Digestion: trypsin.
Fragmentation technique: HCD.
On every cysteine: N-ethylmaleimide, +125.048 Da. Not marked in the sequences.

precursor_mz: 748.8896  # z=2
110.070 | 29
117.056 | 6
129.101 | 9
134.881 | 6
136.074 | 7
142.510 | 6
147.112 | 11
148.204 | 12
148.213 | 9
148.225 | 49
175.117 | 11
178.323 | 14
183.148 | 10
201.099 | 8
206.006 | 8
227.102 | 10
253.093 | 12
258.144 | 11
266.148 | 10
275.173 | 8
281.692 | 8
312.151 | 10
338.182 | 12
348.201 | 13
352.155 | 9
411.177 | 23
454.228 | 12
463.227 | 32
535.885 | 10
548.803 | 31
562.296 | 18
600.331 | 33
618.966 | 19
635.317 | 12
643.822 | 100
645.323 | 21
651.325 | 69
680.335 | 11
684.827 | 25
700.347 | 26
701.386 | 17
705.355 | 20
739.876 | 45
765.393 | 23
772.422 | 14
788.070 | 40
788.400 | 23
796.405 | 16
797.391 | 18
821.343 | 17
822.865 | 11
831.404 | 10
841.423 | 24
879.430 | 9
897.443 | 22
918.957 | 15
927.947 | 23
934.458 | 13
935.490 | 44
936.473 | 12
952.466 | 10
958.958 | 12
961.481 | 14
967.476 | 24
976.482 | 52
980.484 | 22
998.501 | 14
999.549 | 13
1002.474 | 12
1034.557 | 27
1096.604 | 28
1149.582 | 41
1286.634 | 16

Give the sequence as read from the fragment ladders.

With m/z 748.8896 and charge 2+, the precursor has a neutral mass of 1495.765 Da.

Start at 19.018 (water plus a proton) and follow the y series from the C-terminus:
y1 147.112: +128.094 = K
y2 275.173: +128.061 = Q
y ion 600.331: +325.158 = a gap of unknown composition
y ion 701.386: +101.055 = T
y ion 772.422: +71.036 = A
y ion 935.490: +163.068 = Y
y ion 1034.557: +99.067 = V
y ion 1149.582: +115.025 = D
y ion 1286.634: +137.052 = H
What is left from the last y ion to MH+: 210.14 = a gap consistent with L/I + P

b ladder (N-terminus first), start = proton (1.007):
b ion 348.201: +347.194 = a gap of unknown composition
b ion 463.227: +115.026 = D
b ion 562.296: +99.069 = V
b ion 796.405: +234.109 = a gap consistent with A + Y, or F + S, or H + P
b ion 897.443: +101.038 = T

Together the steps give [210.14]HDVYAT[325.158]QK, with each open stretch written as its mass.

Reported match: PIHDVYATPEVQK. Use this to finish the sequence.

PI weighs 210.137, for the gap of 210.14.
PEV weighs 325.164, for the gap of 325.158.
Its calculated mass is 1495.767 Da, and the precursor gives 1495.765.

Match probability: 99%
Identified fragments: imm. H (110.070) | y1-H2O (129.101) | imm. Y (136.074) | y1 (147.112) | a2 (183.148) | internal PE (227.102) | internal HD (253.093) | y2-NH3 (258.144) | y2 (275.173) | b3 (348.201) | internal PEVQ (454.228) | b4 (463.227) | b5 (562.296) | y5 (600.331) | y11-NH3++ (635.317) | y11++ (643.822) | y6 (701.386) | p-H2O++ (739.876) | y7 (772.422) | b7 (796.405) | b8-H2O (879.430) | b8 (897.443) | y8 (935.490) | b9-H2O (976.482) | y9 (1034.557) | y10 (1149.582) | y11 (1286.634)